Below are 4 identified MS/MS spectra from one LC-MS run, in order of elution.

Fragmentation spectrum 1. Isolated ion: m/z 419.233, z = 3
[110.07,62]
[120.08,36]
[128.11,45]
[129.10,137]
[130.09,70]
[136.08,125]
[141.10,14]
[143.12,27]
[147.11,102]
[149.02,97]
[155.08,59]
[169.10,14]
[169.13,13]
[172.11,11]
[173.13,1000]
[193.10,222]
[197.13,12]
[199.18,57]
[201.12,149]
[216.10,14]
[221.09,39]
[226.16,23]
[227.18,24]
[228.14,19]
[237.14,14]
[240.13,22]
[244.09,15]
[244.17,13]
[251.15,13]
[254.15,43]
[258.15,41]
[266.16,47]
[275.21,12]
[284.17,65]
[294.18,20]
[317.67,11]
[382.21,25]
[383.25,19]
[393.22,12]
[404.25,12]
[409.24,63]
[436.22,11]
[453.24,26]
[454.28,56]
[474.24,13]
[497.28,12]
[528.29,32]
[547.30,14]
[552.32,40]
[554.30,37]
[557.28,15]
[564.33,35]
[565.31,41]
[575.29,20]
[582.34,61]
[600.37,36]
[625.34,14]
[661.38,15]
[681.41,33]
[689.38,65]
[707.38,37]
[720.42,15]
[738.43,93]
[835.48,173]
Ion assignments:
y1 +K: 147.11
y2 +H: 284.17
y3 +V: 383.25
y4 +A: 454.28
y5 +Q: 582.34
y6 +V: 681.41
y7 +G: 738.43
y8 +P: 835.48
y10^2 +GY: 528.29
b2 +SL: 201.12
b3 +G: 258.15
b6 +YPG: 575.29
y1-H2O: 129.10
y1-NH3: 130.09
y2-H2O: 266.16
y5-NH3: 565.31
b3-H2O: 240.13
b6-H2O: 557.28
a2: 173.13
internal-PG: 155.08
internal-GY-CO: 193.10
internal-GY: 221.09
internal-VQ: 228.14
internal-VH: 237.14
internal-PGV: 254.15
internal-PGVQ: 382.21
internal-PGVQA: 453.24
internal-PGVQAV: 552.32
imm H: 110.07
imm Y: 136.08
Candidate sequences:
- SLGYPGVQAVHK	high

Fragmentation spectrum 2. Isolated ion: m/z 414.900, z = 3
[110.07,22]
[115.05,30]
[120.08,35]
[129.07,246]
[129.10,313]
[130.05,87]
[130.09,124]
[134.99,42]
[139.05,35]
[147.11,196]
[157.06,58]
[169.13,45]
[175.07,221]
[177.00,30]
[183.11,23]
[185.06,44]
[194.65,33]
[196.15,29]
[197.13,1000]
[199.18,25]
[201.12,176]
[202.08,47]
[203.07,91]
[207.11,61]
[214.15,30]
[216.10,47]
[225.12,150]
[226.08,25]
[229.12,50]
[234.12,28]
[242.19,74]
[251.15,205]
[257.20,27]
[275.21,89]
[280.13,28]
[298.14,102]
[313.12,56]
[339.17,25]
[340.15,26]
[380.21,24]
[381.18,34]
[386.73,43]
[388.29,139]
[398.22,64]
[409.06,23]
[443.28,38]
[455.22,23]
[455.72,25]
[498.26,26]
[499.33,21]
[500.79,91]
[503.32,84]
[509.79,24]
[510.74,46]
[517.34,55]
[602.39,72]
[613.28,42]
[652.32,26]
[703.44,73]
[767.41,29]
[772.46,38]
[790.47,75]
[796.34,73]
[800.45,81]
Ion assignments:
y1 +K: 147.11
y2 +K: 275.21
y3 +L: 388.29
y3^2: 194.65
y4 +D: 503.32
y5 +V: 602.39
y6 +T: 703.44
y7 +S: 790.47
y9^2 +DL: 509.79
b2 +[-17.0265]-QI: 225.12
b3 +D: 340.15
y1-H2O: 129.10
y1-NH3: 130.09
y2-H2O: 257.20
y7-H2O: 772.46
y7-H2O^2: 386.73
y8-H2O^2: 443.28
y9-H2O^2: 500.79
b2-H2O: 207.11
a2: 197.13
internal-LS-H2O: 183.11
internal-LS: 201.12
internal-ID: 229.12
internal-LK: 242.19
Candidate sequences:
- [-17.0265]-QIDLSTVDLKK	fairly high

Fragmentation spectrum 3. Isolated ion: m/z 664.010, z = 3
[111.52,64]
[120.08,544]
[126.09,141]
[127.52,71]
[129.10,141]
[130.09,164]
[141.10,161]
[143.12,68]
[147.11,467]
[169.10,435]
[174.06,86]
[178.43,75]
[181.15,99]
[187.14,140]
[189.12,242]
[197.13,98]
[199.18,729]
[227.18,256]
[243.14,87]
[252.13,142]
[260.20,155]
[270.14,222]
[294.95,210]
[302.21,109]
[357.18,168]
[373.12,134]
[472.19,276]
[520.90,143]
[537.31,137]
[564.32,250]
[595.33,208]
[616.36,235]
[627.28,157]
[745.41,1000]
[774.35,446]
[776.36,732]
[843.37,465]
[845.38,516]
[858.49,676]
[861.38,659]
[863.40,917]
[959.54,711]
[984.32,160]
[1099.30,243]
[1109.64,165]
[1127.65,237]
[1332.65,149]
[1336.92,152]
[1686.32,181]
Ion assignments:
y1 +K: 147.11
y2 +I: 260.20
y3^2 +L: 187.14
y5 +NE: 616.36
y6 +E: 745.41
y7 +I: 858.49
y8 +T: 959.54
y10 +PA: 1127.65
y10^2: 564.32
b6: 776.36
b7 +S: 863.40
y1-H2O: 129.10
y1-NH3: 130.09
y10-H2O: 1109.64
b7-H2O: 845.38
internal-PA-CO: 141.10
internal-PA: 169.10
internal-LI-CO: 199.18
internal-LI: 227.18
internal-IE: 243.14
internal-PAT-H2O: 252.13
internal-PAT: 270.14
internal-IEN: 357.18
imm F: 120.08
Candidate sequences:
- [+42.0106]-DRDVTFSPATIENELIK	high

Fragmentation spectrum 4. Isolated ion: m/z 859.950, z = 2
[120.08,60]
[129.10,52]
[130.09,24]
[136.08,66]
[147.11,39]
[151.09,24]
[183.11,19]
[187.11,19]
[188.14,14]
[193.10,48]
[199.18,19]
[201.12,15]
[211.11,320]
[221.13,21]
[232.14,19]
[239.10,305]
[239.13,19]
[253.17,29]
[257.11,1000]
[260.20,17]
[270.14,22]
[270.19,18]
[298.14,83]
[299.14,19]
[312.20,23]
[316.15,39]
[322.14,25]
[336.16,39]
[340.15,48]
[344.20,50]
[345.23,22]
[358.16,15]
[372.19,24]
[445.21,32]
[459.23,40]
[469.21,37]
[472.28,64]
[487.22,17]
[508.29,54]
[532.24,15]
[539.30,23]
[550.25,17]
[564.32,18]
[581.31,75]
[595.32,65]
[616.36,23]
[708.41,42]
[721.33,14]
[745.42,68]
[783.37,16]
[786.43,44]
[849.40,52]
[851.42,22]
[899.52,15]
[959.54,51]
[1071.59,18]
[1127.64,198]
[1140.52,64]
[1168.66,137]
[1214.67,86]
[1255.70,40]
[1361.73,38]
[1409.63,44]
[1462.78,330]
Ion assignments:
y1 +K: 147.11
y2 +I: 260.20
y5 +NEL: 616.36
y6 +E: 745.42
y8 +TI: 959.54
y10 +PA: 1127.64
y10^2: 564.32
y11 +S: 1214.67
y12 +F: 1361.73
y13 +T: 1462.78
b2 +[+42.0106]-DV: 257.11
b3 +T: 358.16
y1-H2O: 129.10
y1-NH3: 130.09
b2-H2O: 239.10
b3-H2O: 340.15
b4-H2O: 487.22
internal-VT-H2O: 183.11
internal-VT: 201.12
internal-PAT: 270.14
internal-TFS: 336.16
imm F: 120.08
Candidate sequences:
- [+42.0106]-DVTFSPATIENELIK	high

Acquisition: The sample was prepared from Homo sapiens. The digesting enzyme was trypsin. Peptide fragmentation: HCD.